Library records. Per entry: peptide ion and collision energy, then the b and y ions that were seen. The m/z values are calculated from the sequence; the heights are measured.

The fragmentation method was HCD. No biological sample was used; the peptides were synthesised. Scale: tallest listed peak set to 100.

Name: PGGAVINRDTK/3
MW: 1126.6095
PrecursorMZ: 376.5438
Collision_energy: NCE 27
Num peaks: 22
147.1128 23 y1
155.0815 21 b2
212.1030 13 b3
248.1605 100 y2
283.1401 33 b4
317.1694 1 y5(2+)
363.1874 2 y3
373.7114 7 y6(2+)
382.2085 21 b5
423.2456 13 y7(2+)
440.7354 63 b9(2+)
458.7642 7 y8(2+)
487.2749 15 y9(2+)
491.2592 3 b10(2+)
495.2926 2 b6
515.7856 73 y10(2+)
519.2885 4 y4
609.3355 1 b7
633.3315 31 y5
746.4155 44 y6
845.4839 10 y7
916.5211 1 y8

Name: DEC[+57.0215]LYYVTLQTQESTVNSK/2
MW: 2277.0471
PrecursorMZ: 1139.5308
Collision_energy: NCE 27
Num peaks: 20
234.1448 6 y2
245.0768 5 b2
348.1878 30 y3
405.1075 44 b3
447.2562 12 y4
518.1915 31 b4
548.3038 6 y5
635.3359 15 y6
681.2549 29 b5
764.3785 13 y7
844.3182 26 b6
892.4371 10 y8
943.3866 19 b7
993.4847 32 y9
1044.4343 12 b8
1121.5433 45 y10
1234.6273 36 y11
1335.6750 100 y12
1434.7434 41 y13
1597.8068 44 y14

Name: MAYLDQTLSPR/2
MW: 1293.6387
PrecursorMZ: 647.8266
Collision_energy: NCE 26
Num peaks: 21
175.1190 3 y1
203.0849 32 b2
272.1717 22 y2
359.2037 39 y3
366.1482 53 b3
465.2562 2 y8(2+)
472.2878 16 y4
479.2323 7 b4
546.7878 23 y9(2+)
573.3355 24 y5
582.3064 2 y10(2+)
594.2592 6 b5
701.3940 28 y6
722.3178 2 b6
816.4210 100 y7
823.3655 4 b7
929.5051 62 y8
936.4495 2 b8
1023.4816 2 b9
1092.5684 40 y9
1163.6055 12 y10

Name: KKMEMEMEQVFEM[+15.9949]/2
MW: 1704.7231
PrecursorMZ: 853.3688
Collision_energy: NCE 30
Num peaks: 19
166.0532 100 y1
257.1972 8 b2
295.0958 37 y2
388.2377 5 b3
442.1642 41 y3
517.2803 6 b4
519.2269 3 b8(2+)
541.2327 7 y4
583.2562 20 b9(2+)
632.7903 16 b10(2+)
648.3207 11 b5
706.3246 8 b11(2+)
770.8458 9 b12(2+)
777.3633 14 b6
908.4039 11 b7
1037.4464 14 b8
1165.5050 22 b9
1264.5735 31 b10
1411.6418 12 b11

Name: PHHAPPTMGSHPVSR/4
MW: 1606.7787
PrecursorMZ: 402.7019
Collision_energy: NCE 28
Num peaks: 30
175.1190 4 y1
186.5926 4 b3(2+)
222.1111 15 b4(2+)
229.6397 50 y4(2+)
235.1190 43 b2
262.1510 9 y2
270.6375 38 b5(2+)
298.1692 8 y5(2+)
319.1639 11 b6(2+)
341.6852 4 y6(2+)
356.8467 9 y10(3+)
361.2194 12 y3
369.6877 5 b7(2+)
370.1959 20 y7(2+)
372.1779 35 b3
389.1976 53 y11(3+)
435.7162 45 y8(2+)
443.2150 52 b4
458.2722 100 y4
458.5630 4 y13(3+)
486.2400 42 y9(2+)
504.2492 5 y14(3+)
534.7664 69 y10(2+)
540.2678 11 b5
583.2928 27 y11(2+)
595.3311 7 y5
682.3631 6 y6
739.3846 26 y7
870.4250 9 y8
971.4727 7 y9

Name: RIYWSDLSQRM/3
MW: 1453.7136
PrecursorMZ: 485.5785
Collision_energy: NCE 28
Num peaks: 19
150.0583 5 y1
261.1287 3 y4(2+)
270.1924 5 b2
306.1594 5 y2
310.1712 10 b4(2+)
317.6707 6 y5(2+)
418.7002 1 y7(2+)
433.2558 31 b3
434.2180 21 y3
511.2587 2 b8(2+)
521.2501 100 y4
619.3351 19 b4
634.3341 31 y5
653.3386 3 b10(2+)
706.3671 11 b5
749.3610 23 y6
821.3940 74 b6
836.3931 11 y7
934.4781 5 b7